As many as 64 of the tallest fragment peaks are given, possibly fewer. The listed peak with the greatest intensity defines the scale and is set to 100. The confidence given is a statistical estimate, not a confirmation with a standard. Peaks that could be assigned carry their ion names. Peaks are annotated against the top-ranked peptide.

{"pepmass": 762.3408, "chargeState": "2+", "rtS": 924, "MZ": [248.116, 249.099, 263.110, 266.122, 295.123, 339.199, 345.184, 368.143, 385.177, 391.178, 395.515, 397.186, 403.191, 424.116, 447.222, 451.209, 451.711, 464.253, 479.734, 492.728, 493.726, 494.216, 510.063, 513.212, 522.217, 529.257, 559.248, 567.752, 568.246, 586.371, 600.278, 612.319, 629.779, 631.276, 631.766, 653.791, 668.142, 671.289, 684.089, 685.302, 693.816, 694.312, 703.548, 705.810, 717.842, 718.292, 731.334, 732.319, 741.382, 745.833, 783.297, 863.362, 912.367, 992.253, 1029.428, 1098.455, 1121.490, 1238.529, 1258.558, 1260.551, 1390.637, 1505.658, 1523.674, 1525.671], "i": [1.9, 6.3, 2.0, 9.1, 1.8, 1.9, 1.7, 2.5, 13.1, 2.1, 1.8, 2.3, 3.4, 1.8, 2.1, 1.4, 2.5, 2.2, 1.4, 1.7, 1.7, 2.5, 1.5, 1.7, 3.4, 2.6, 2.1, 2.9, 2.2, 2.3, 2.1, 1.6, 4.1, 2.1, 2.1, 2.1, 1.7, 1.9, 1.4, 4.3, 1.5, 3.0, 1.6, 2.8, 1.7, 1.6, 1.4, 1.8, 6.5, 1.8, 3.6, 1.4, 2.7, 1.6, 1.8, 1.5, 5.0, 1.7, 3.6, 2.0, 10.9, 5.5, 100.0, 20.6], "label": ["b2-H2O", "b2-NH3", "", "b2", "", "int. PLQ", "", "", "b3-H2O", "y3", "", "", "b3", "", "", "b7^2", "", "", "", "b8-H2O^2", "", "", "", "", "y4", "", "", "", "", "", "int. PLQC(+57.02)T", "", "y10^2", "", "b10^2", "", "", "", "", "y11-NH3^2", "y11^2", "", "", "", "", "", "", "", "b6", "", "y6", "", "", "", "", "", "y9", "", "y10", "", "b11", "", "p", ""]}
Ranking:
1. HQHPLQC(+57.02)TMEKD | confident
Calculated mass: 1522.6657 Da | Cleavages seen: 9 of 11

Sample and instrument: Taxonomy: Caulobacter vibrioides NA1000. Sample conditions: strain: NA1000; material: whole cells. Proteolytic enzyme: trypsin. The spectra were recorded on timsTOF Pro.